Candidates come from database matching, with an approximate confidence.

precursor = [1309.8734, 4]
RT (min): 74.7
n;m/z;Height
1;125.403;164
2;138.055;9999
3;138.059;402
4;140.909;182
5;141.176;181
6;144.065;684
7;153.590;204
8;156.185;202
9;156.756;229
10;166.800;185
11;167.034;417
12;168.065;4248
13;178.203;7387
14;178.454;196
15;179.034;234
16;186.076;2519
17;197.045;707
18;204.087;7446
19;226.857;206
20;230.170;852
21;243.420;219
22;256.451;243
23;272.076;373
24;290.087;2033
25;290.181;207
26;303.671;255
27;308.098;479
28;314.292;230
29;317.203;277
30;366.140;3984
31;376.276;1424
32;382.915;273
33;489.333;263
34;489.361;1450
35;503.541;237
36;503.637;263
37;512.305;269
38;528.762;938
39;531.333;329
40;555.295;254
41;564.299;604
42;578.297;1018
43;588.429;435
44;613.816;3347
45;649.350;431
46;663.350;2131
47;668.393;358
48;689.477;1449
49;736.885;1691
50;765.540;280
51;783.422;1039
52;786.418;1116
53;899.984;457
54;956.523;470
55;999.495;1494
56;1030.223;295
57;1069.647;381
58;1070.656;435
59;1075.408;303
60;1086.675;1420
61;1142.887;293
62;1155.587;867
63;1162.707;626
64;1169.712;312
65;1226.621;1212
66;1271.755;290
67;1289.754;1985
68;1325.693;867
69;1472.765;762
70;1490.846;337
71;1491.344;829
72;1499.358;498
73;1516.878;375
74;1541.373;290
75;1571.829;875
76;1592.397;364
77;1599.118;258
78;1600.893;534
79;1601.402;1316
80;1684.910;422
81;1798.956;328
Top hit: (+229.16)-SITHDTDGVAVFVLNLPSN(+2236.76)VTVLK(+229.16) as its M+2 isotope (90%)
Mods: a TMT 6/10/11-plex tag on the N-terminus, an N-glycan of composition HexNAc4Hex5NeuGc2 on N19 and a TMT 6/10/11-plex tag on K24
Chemical formula: C214[13C]8H363N37[15N]2O103
Theoretical neutral mass: 5233.4575 Da
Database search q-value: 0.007
Peak annotations: 376.276: y1 | 489.361: y2 | 588.429: y3 | 689.477: y4 | 1086.675: y8 | 317.203: b1 | 531.333: b3 | 668.393: b4 | 783.422: b5 | 999.495: b7 | 528.762: b8^2 | 1155.587: b9 | 578.297: b9^2 | 1226.621: b10 | 613.816: b10^2 | 1325.693: b11 | 663.350: b11^2 | 1472.765: b12 | 736.885: b12^2 | 1571.829: b13 | 786.418: b13^2 | 1684.910: b14 | 1798.956: b15 | 899.984: b15^2 | 956.523: b16^2 | 1069.647: y8-17 | 138.055: HexNAc fragment oxonium | 144.065: HexNAc fragment oxonium | 168.065: HexNAc-2H2O oxonium | 186.076: HexNAc-H2O oxonium | 204.087: HexNAc oxonium | 290.087: NeuGc-H2O oxonium | 308.098: NeuGc oxonium | 366.140: HexHexNAc oxonium | 1499.358: Y0^2 | 1600.893: Y1^2 | 230.170: whole tag | 1070.656: y8-17 iso1 | 1601.402: Y1^2 iso1

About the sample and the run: Origin (species): Mus musculus. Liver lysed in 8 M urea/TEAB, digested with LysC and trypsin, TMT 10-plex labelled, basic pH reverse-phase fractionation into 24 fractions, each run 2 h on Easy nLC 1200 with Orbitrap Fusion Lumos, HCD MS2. Experimental condition: run type: fraction series; material: liver; genotype: Hlcs floxed; time: 24 h fasted; tmt mix: eGFP-injected control and iCre-injected Hlcs liver knockout; fraction: 9. Protease: trypsin. Instrument and fragmentation method: Orbitrap Fusion Lumos, HCD.